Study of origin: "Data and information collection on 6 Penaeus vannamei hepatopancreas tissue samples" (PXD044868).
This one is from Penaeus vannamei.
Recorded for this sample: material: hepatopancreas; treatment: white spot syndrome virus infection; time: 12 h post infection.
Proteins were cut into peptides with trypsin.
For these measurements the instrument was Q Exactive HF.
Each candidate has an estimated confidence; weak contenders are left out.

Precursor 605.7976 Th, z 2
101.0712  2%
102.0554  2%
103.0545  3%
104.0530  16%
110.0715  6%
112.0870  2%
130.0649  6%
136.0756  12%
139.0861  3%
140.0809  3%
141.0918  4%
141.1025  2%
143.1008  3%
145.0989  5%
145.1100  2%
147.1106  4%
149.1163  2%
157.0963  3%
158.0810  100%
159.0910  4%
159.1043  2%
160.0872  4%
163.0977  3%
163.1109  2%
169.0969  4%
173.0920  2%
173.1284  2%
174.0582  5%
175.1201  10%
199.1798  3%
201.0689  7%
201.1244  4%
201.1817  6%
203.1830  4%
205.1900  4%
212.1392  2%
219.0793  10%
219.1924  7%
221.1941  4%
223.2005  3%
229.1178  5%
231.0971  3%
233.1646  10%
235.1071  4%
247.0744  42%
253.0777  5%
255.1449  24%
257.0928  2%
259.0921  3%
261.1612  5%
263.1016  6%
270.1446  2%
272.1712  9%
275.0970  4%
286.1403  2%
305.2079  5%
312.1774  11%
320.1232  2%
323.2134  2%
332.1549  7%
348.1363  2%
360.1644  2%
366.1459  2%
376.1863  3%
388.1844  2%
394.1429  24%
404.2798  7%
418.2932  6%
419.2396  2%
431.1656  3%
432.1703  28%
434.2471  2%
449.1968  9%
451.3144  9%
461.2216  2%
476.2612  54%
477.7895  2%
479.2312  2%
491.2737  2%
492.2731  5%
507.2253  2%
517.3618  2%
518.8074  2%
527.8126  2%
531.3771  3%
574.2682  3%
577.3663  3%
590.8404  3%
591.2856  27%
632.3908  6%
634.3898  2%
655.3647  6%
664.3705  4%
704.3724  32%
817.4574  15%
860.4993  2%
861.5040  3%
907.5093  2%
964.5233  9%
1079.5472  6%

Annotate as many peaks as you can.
[(175.1201, "y1 +R"), (272.1712, "y2 +P"), (419.2396, "y3 +F"), (476.2612, "y4 +G"), (591.2856, "y5 +D"), (704.3724, "y6 +I"), (817.4574, "y7 +L"), (964.5233, "y8 +F"), (1079.5472, "y9 +D"), (247.0744, "b2 +MD"), (394.1429, "b3 +F"), (507.2253, "b4 +L"), (255.1449, "y2-17"), (219.0793, "a2"), (366.1459, "a3"), (479.2312, "a4"), (286.1403, "internal IDG"), (320.1232, "internal DGF"), (376.1863, "internal DFL"), (104.0530, "M immonium"), (112.0870, "R-17 immonium")]

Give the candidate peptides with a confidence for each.
1) MDFLIDGFPR	99%

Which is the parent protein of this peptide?
UMP-CMP kinase (C7M84_001361, A0A423TU49), residues 143 to 152 (not unique: other genes encoding it, 1).